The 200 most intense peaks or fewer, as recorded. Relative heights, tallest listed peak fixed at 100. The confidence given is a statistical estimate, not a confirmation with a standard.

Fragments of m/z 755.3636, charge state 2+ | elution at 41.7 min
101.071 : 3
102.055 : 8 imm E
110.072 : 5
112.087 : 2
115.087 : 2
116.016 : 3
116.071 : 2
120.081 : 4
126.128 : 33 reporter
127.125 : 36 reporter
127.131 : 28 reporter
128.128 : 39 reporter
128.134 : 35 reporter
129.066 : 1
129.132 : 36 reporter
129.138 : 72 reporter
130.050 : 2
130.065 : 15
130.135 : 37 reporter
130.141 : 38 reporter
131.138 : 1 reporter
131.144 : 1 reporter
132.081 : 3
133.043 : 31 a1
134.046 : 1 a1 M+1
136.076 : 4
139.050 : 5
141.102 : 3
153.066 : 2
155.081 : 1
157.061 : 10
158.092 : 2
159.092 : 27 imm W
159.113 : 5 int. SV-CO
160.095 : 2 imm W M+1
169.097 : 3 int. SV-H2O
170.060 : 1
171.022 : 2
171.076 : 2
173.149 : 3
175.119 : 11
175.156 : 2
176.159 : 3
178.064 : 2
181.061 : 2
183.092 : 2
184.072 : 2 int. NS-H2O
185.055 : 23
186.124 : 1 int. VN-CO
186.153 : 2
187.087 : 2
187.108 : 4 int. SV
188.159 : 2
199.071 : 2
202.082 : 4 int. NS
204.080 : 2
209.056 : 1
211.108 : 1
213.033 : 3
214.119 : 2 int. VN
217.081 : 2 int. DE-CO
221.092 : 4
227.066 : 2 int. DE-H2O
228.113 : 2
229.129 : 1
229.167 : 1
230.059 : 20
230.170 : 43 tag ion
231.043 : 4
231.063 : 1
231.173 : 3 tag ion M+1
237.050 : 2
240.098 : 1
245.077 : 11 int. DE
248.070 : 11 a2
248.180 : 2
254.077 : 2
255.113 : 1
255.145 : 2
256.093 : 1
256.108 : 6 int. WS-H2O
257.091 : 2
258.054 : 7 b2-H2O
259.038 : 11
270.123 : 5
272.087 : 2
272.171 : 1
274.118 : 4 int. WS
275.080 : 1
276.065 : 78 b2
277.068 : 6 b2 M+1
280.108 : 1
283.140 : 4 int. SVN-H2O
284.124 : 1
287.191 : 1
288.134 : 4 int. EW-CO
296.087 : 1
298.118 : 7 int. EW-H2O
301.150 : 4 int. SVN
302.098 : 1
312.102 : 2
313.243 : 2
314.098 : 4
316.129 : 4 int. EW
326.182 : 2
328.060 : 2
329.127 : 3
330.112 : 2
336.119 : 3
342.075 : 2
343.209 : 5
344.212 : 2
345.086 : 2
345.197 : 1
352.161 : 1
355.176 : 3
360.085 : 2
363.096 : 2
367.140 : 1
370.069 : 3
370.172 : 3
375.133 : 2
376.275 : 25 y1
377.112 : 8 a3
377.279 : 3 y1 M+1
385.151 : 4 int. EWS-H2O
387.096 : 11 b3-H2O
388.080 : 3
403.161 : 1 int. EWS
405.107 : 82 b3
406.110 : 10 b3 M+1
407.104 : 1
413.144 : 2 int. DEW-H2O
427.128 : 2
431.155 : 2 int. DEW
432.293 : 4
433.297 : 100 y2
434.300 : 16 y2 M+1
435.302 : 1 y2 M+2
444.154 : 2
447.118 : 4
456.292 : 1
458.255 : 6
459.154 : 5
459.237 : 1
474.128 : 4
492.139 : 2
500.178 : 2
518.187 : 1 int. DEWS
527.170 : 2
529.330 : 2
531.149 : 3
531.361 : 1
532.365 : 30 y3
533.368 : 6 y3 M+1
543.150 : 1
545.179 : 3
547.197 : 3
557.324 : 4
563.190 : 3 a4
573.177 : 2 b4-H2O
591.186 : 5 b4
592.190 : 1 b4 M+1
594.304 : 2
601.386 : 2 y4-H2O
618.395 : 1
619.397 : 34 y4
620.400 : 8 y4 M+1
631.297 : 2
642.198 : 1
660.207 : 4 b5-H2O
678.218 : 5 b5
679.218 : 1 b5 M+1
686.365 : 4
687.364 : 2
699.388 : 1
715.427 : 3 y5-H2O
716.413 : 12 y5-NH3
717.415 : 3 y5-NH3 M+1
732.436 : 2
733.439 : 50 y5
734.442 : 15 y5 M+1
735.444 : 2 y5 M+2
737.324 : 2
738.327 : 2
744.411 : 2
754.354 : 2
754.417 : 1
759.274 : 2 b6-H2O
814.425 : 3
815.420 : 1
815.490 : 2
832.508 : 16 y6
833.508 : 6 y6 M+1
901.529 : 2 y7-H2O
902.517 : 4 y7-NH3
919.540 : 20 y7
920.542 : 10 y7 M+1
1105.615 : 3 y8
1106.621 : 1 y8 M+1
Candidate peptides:
* C[Carbamidomethyl]DEWSVNSVGK[TMT6plex]	very high, 99%
PTMs: carbamidomethylation on C1 and a TMT 6/10/11-plex tag on K11
Calculated monoisotopic mass: 1508.7132 Da
Error: -0.4 ppm
Matched intensity: 77%
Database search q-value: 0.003
Order taken from the database: C1-D2

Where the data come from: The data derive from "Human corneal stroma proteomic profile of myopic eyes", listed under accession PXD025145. Source species: Homo sapiens. Sample details: run type: fraction series; material: corneal stroma tissue (surgical lenticule); clinical group: myopia; tmt channels: low myopia (3 pools) and high myopia (3 pools); fraction: fraction 2. Proteolysis was carried out with trypsin. Instrument and fragmentation method: Q Exactive, HCD.